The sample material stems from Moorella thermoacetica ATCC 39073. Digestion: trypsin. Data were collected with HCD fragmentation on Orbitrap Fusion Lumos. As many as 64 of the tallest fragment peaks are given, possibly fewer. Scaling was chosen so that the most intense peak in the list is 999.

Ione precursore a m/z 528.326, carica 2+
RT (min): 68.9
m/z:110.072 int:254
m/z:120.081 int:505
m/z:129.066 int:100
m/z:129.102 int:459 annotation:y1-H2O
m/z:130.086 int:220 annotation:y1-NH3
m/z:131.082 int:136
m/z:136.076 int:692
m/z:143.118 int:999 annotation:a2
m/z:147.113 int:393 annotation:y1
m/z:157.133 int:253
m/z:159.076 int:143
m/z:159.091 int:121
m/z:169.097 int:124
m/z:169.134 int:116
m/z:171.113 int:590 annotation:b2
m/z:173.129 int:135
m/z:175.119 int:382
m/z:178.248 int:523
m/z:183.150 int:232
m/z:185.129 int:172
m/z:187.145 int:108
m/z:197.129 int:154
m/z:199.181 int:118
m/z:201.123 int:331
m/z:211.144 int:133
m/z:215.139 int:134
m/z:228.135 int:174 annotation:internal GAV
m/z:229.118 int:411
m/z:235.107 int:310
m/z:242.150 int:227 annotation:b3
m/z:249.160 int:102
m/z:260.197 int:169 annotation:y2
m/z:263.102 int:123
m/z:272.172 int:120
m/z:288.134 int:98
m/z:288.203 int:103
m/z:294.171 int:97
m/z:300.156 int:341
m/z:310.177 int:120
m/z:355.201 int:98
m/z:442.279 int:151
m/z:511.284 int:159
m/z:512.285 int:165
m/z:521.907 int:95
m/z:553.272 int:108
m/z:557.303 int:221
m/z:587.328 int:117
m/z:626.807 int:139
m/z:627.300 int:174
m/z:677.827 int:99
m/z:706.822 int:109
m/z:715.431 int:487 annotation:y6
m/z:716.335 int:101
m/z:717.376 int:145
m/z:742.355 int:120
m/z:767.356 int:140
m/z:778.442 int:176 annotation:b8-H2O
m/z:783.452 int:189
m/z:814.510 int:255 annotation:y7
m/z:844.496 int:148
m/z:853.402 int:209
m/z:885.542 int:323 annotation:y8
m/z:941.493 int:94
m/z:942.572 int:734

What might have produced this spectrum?
LGAVDNLLLK, probability 0.99

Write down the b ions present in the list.
b2 and b3.

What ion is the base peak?
That's a2 at m/z 143.118, in other words the first 2 residues (LG), charge 1+, minus CO.

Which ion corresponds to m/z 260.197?
The annotation at m/z 260.197 is y2, which stands for the last 2 residues (LK), charge 1+.